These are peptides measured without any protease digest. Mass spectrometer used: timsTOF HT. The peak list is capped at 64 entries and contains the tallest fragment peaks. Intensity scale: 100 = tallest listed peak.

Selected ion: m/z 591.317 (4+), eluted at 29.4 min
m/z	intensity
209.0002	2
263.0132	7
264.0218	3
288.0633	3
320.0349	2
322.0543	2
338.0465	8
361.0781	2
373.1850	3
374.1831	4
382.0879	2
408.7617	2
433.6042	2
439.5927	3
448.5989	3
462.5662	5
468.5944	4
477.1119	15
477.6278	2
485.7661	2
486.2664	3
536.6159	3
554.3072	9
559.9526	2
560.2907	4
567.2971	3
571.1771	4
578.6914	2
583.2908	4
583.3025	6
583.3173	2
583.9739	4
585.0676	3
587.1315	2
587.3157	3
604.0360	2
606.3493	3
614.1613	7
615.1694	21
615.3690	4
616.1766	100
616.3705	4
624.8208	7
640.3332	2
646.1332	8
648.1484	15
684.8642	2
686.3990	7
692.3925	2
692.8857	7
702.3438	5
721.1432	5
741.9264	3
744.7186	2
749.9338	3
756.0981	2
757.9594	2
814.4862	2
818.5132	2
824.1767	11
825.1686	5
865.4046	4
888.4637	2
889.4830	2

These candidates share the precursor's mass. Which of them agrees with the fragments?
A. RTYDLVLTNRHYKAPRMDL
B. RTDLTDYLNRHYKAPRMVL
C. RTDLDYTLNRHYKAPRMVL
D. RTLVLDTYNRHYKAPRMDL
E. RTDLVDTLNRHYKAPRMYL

B - RTDLTDYLNRHYKAPRMVL. Matches (b and y ions) = 1 for A, 14 for B, 10 for C, 1 for D and 2 for E.

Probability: 99%
Annotated peaks: b3 at 373.1850 | b11^3 at 462.5662 | b4 at 486.2664 | y13^3 at 554.3072 | b14^3 at 583.3025 | b5 at 587.3157 | y5 at 615.3690 | b10^2 at 624.8208 | y6 at 686.3990 | y11^2 at 692.8857 | b6 at 702.3438 | y7 at 814.4862 | b7 at 865.4046 | y14^2 at 888.4637